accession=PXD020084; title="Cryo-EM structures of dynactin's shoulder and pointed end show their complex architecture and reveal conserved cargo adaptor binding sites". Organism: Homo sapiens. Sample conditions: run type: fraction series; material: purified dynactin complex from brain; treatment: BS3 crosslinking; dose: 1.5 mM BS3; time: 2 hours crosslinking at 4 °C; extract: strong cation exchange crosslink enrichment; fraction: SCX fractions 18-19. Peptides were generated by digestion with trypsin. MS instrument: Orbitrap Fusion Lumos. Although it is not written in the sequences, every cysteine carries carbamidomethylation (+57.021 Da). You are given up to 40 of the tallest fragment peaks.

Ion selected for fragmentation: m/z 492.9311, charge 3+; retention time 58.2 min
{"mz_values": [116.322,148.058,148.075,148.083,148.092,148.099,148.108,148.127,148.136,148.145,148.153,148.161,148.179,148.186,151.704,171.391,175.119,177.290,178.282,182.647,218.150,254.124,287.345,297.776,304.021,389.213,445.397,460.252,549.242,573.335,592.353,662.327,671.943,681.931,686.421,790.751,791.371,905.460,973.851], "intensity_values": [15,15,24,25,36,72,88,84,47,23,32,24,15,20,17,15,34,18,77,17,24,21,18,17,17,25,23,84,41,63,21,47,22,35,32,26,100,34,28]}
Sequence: NRYDLEILAVDR
Match confidence: very high, 99%
Runners-up: none in contention
Modifications: none; Formula: C64H105N19O21; Theoretical neutral mass: 1475.7732 Da; Mass error: -1.2 ppm; Bonds covered: 7 of 11; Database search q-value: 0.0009; From protein: Protocadherin Fat 3 (FAT3, Q8TDW7)
Fragment annotation: y_1 = 175.119, y_3 = 389.213, y_4 = 460.252, y_5 = 573.335, y_6 = 686.421, b_4 = 549.242, b_5 = 662.327, b_6 = 791.371, b_2-NH3 = 254.124